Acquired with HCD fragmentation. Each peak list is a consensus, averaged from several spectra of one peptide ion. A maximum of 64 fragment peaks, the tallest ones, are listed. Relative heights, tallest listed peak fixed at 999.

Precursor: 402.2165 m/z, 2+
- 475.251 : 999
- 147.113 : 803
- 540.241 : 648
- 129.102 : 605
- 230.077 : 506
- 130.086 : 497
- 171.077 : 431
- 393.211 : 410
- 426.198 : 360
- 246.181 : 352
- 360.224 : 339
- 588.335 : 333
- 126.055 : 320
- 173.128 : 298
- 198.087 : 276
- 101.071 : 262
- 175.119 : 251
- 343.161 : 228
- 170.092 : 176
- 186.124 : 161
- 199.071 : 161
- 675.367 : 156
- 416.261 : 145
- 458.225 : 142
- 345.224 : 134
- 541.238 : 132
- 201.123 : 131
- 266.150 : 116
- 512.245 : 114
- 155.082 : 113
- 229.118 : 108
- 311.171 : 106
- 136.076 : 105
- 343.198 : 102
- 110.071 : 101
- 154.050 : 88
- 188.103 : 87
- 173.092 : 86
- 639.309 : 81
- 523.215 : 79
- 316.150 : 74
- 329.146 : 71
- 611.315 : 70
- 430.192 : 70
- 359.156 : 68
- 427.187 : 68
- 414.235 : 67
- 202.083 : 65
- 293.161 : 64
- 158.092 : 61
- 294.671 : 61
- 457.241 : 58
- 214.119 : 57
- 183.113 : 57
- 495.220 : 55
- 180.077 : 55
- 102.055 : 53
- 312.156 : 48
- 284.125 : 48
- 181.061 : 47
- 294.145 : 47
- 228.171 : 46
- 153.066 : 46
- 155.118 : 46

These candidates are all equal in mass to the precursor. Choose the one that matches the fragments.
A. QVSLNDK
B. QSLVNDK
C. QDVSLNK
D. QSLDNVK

Choice D (QSLDNVK). A count of matched b and y ions gives 2 for A, 5 for B, 4 for C and 7 for D.

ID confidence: secure, 99%
Assignments:
- 475.251: y4+
- 147.113: y1+
- 540.241: b5-H2O+
- 129.102: y1-H2O+
- 230.077: int DN
- 130.086: y1-NH3+
- 393.211: p-H2O++
- 426.198: b4-H2O+
- 246.181: y2+
- 360.224: y3+
- 588.335: y5+
- 173.128: int SL-CO
- 198.087: b2-H2O+
- 101.071: a1+
- 343.161: int LDN
- 186.124: int NV-CO
- 199.071: b2-NH3+
- 675.367: y6+
- 458.225: y4-NH3+
- 541.238: b5-H2O+ iso1
- 201.123: int SL
- 229.118: int LD
- 311.171: b3-H2O+
- 343.198: y3-NH3+
- 188.103: a2+
- 639.309: b6-H2O+
- 316.150: int SLD
- 329.146: int DNV
- 430.192: int SLDN
- 427.187: b4-NH3+
- 202.083: int DN-CO
- 294.671: y5++
- 457.241: y4-H2O+
- 214.119: int NV
- 183.113: int SL-H2O
- 312.156: b3-NH3+
- 228.171: y2-H2O+